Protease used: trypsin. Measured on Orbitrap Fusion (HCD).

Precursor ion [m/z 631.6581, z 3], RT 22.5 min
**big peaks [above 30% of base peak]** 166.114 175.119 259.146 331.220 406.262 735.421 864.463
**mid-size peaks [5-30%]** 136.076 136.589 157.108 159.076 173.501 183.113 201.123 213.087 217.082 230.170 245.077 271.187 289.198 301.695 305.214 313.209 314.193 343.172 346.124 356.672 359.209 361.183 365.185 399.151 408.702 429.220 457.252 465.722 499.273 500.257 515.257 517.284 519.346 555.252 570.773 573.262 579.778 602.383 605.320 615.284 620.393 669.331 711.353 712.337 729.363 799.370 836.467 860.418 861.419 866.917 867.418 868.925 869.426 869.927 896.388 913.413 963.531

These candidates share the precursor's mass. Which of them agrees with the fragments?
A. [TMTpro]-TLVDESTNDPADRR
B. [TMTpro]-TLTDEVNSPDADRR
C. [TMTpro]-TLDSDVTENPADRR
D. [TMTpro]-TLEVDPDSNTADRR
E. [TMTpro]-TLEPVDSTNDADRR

Chosen: B ([TMTpro]-TLTDEVNSPDADRR). Matched b and y fragment ions: 9 for A, 17 for B, 8 for C, 7 for D and 7 for E.

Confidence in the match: almost certain
Interpreted peaks: 157.108 y1-H2O, 166.114 y2^2+, 175.119 y1, 213.087 internal PD, 217.082 internal TD, 245.077 internal DE, 259.146 y4^2+, 305.214 cleaved tag, 313.209 y2-H2O, 314.193 y2-NH3, 331.220 y2, 343.172 internal ADR, 346.124 internal TDE, 356.672 y6-NH3^2+, 365.185 y6^2+, 399.151 internal PDAD, 406.262 b1, 408.702 y7^2+, 429.220 y3-NH3, 465.722 y8^2+, 499.273 y4-H2O, 500.257 y4-NH3, 515.257 y9^2+, 517.284 y4, 519.346 b2, 555.252 internal PDADR, 570.773 y10-H2O^2+, 579.778 y10^2+, 602.383 b3-H2O, 615.284 y5-NH3, 620.393 b3, 711.353 y6-H2O, 712.337 y6-NH3, 729.363 y6, 735.421 b4, 799.370 y7-NH3, 836.467 a5, 864.463 b5, 913.413 y8-NH3, 963.531 b6